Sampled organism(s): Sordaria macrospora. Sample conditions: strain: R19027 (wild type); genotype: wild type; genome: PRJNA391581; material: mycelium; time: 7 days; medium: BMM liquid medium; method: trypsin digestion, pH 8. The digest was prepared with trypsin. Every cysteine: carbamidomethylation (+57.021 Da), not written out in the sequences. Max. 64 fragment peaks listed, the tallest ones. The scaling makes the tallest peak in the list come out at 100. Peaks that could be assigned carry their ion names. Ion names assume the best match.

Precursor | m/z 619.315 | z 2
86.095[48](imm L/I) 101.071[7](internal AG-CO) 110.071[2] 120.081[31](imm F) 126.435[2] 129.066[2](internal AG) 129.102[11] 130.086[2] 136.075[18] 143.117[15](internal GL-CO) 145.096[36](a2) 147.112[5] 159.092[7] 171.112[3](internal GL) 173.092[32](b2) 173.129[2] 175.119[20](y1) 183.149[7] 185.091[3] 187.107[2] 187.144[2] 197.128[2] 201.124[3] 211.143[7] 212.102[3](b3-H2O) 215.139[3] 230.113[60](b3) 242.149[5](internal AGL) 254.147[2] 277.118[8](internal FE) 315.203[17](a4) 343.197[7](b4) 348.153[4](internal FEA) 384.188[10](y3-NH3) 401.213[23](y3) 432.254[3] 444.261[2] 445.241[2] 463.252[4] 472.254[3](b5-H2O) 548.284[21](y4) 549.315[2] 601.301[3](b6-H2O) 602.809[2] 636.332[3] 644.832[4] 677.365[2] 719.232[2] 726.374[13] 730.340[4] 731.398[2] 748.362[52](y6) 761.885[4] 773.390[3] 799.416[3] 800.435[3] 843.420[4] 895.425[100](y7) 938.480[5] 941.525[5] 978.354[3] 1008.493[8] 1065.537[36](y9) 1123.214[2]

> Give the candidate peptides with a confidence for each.
TAGLFEAFPER - 0.99

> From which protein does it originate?
Uncharacterized protein (SMACR_04992, A0A8S8ZZE8), residues 283 to 293.